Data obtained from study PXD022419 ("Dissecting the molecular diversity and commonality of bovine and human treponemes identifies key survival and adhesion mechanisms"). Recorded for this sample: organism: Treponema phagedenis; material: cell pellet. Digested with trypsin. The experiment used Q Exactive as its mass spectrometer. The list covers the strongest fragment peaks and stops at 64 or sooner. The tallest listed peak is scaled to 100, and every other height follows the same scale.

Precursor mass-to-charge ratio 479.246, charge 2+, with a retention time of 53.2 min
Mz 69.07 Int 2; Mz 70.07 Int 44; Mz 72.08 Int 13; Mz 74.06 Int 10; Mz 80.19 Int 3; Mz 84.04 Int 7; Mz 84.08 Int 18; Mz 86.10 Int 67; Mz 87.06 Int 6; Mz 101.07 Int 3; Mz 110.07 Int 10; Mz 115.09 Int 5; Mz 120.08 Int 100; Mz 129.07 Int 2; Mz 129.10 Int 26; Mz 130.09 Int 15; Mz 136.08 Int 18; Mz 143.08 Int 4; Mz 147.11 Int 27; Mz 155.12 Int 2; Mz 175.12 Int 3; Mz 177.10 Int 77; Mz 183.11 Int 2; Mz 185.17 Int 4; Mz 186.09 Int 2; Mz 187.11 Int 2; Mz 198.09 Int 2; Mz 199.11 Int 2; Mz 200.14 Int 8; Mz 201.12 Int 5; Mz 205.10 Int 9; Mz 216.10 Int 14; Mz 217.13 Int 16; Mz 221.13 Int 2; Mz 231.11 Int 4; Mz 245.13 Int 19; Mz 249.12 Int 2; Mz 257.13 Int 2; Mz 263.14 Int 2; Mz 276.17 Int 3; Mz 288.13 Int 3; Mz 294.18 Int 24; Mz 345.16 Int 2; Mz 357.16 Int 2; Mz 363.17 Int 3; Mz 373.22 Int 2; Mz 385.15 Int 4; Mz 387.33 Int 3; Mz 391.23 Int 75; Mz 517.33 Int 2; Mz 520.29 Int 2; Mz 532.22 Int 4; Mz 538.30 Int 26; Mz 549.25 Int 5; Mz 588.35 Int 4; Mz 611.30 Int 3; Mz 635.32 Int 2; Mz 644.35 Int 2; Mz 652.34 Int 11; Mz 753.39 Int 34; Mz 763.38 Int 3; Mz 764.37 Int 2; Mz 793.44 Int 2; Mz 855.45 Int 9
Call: GFTNFPFK
Posterior probability: 99%
Modified residues: none | Theoretical neutral mass: 956.4756 Da | Bonds covered: 6 of 7 | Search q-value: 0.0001 | Protein: Large ribosomal subunit protein uL15 (rplO, A0A0B7GXM8) | Protein positions: 65-72 | Measured neutral mass: 956.477 Da | Residues whose order the peaks leave open: G1-F2
Marked peaks:
  147.11 y1 +K
  294.18 y2 +F
  391.23 y3 +P
  538.30 y4 +F
  652.34 y5 +N
  753.39 y6 +T
  205.10 b2 +GF
  129.10 y1-H2O
  130.09 y1-NH3
  276.17 y2-H2O
  373.22 y3-H2O
  520.29 y4-H2O
  635.32 y5-NH3
  288.13 b3-H2O
  549.25 b5-H2O
  177.10 a2
  198.09 TN-H2O internal
  216.10 TN internal
  217.13 FP-CO internal
  221.13 FT-CO internal
  231.11 FT-H2O internal
  245.13 FP internal
  249.12 FT internal
  345.16 FTN-H2O internal
  363.17 FTN internal
  70.07 imm P
  74.06 imm T
  84.08 imm K-NH3
  87.06 imm N
  120.08 imm F